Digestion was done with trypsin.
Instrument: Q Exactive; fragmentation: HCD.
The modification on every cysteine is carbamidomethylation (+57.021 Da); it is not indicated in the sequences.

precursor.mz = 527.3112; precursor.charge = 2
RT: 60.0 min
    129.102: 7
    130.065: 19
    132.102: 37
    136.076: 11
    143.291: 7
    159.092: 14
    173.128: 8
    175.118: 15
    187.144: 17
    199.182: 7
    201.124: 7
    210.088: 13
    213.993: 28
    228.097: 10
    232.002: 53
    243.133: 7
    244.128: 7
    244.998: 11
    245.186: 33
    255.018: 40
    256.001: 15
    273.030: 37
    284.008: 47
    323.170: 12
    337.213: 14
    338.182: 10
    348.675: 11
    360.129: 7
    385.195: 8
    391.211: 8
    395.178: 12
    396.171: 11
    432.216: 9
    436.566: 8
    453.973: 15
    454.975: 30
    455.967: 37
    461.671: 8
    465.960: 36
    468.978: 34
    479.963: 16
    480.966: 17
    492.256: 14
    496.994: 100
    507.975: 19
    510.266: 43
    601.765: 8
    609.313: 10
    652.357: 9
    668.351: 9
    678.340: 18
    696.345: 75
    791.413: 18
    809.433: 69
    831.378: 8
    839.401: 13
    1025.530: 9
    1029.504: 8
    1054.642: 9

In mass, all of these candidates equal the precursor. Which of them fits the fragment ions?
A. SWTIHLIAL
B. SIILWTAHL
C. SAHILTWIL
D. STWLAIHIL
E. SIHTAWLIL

SIHTAWLIL, choice E. How many b and y ions does each candidate match? 1 for A, 2 for B, 3 for C, 3 for D and 8 for E.

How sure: 0.99
Peak identities: 696.345 (b_6), 809.433 (b_7), 510.266 (b_5), 132.102 (y_1), 245.186 (y_2), 791.413 (b_7-H2O), 678.340 (b_6-H2O), 159.092 (immonium W), 492.256 (b_5-H2O), 348.675 (b_6++), 338.182 (b_3), 668.351 (a_6), 173.128 (a_2), 201.124 (b_2)